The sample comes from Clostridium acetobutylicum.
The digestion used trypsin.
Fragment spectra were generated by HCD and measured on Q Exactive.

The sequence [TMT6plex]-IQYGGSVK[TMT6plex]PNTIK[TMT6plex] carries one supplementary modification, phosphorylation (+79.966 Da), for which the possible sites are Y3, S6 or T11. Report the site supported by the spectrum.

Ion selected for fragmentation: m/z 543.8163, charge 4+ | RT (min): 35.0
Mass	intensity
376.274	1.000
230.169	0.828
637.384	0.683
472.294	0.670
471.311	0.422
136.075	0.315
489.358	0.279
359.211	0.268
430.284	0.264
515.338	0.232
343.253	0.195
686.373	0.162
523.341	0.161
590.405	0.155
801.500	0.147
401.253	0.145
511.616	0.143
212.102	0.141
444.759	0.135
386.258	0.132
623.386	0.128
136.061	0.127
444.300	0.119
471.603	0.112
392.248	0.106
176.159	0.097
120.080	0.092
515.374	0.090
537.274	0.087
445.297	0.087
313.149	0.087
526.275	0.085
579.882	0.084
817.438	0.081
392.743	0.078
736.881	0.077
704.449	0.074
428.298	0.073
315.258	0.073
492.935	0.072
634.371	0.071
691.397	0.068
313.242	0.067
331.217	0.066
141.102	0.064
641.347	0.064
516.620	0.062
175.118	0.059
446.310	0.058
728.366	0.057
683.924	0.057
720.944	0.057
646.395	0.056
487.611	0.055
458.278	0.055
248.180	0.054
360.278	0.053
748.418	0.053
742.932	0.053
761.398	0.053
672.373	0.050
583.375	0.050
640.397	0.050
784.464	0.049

A fit to b3 at 634.371, b4 at 691.397 and b5 at 748.418 is obtained with S6 and not with Y3. The fragment evidence, y3 at 590.405, b8^2+ at 686.373 and y5 at 801.500, agrees with S6 but not with T11. Modified at S6: [TMT6plex]-IQYGGS[Phospho]VK[TMT6plex]PNTIK[TMT6plex].

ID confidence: 0.99
Fragment assignments:
Y immonium	136.075
internal PN	212.102
intact tag	230.169
internal PNT	313.149
a1	315.258
b1	343.253
y1	376.274
y5-18^2+	392.248
y5-17^2+	392.743
y5^2+	401.253
b2	471.311
y2	489.358
y6^2+	579.882
y3	590.405
b3	634.371
b8-98^2+	637.384
b8^2+	686.373
b4	691.397
y4	704.449
y10-98^2+	720.944
b10-98^2+	742.932
b5	748.418
y5	801.500
b6-98	817.438